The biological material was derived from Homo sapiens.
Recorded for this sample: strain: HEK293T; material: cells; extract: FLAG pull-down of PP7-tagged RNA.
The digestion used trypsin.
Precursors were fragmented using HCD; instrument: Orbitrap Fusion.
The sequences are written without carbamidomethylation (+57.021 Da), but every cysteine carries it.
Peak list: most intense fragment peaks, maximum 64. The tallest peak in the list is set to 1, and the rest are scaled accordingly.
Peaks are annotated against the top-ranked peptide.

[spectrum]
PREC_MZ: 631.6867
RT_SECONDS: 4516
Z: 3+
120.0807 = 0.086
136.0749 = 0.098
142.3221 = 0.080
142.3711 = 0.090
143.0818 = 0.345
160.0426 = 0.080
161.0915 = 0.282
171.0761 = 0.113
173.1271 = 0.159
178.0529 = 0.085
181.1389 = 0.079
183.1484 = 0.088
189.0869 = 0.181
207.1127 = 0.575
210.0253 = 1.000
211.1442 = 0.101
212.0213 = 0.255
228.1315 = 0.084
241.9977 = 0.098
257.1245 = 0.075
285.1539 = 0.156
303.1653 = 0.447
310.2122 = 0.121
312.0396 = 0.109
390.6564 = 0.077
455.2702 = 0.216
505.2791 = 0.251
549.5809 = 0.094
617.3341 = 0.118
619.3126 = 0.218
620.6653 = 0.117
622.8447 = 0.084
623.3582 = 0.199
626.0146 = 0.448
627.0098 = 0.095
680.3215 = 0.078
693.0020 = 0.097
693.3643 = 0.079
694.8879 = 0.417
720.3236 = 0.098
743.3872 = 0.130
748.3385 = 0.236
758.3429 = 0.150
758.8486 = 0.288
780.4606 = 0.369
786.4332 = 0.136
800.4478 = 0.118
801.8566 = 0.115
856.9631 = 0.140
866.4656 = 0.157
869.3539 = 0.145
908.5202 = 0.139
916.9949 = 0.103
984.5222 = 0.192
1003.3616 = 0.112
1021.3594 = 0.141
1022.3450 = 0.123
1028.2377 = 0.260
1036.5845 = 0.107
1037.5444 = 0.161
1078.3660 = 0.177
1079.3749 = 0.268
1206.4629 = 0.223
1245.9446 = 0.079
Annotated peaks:
ion	m/z
y(1) +R(+6)	181.1389
y(5)	623.3582
y(6) +Y	786.4332
y(8) +PT	984.5222
y(11)^2+ +IER(+6)	694.8879
b(4)	505.2791
b(7)^2+ +IER(+6)	455.2702
b(12)^2+	743.3872
b(14)^2+ +LN	856.9631
precursor-NH3^3+	626.0146
Y immonium	136.0749
Proposed peptides:
1. R(+6)NLDIER(+6)PTYTNLNR(+6) (confidence 60%)